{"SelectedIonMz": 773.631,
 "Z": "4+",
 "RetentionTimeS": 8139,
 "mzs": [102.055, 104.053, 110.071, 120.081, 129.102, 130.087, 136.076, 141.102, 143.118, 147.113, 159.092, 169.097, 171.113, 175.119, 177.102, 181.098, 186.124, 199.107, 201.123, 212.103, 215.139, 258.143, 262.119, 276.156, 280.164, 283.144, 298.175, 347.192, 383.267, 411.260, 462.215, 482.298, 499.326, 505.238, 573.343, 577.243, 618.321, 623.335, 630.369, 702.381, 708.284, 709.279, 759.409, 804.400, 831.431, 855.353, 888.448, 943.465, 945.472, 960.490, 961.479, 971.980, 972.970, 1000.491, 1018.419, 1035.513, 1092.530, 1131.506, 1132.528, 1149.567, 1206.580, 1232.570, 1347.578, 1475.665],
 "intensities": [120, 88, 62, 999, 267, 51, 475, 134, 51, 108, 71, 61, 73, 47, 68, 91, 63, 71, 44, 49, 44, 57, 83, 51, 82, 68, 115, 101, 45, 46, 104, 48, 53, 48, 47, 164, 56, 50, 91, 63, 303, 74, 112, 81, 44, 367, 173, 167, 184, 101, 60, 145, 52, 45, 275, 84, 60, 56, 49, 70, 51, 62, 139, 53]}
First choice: K(cam)VTLMEEGFNPTVIKDTLYFMDDAEK (0.50); alternatively (cam)-KVTLMEEGFNPTVIKDTLYFMDDAEK (0.35)
Observed mass: 3090.495 Da
Interpreted peaks (best match): 102.06 is Imm-E | 104.05 is Imm-M | 120.08 is Imm-F | 129.10 is y1-H2O | 130.09 is y1-NH3 | 136.08 is Imm-Y | 147.11 is y1 | 171.11 is int(PT-CO) | 181.10 is int(PT-H2O) | 199.11 is int(PT) | 201.12 is int(VT) | 212.10 is int(NP) | 215.14 is int(TL) | 258.14 is y2-H2O | 262.12 is int(FN) | 276.16 is y2 | 280.16 is int(PTV-H2O) | 298.18 is int(PTV) | 347.19 is y3 | 411.26 is int(PTVI) | 462.22 is y4 | 482.30 is b4-NH3 | 499.33 is b4 | 577.24 is y5 | 630.37 is b5 | 708.28 is y6 | 759.41 is b6 | 855.35 is y7 | 888.45 is b7 | 943.47 is y16 2+ | 945.47 is b8 | 1000.49 is y17 2+ | 1018.42 is y8 | 1092.53 is b9 | 1131.51 is y9 | 1206.58 is b10 | 1232.57 is y10 | 1347.58 is y11 | 1475.67 is y12

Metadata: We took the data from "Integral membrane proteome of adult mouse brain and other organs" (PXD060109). The sample comes from Mus musculus. Sample details: genotype: wild type; material: kidney; extract: integral membrane fraction (carbonate-extracted); time: adult. Protease used: trypsin.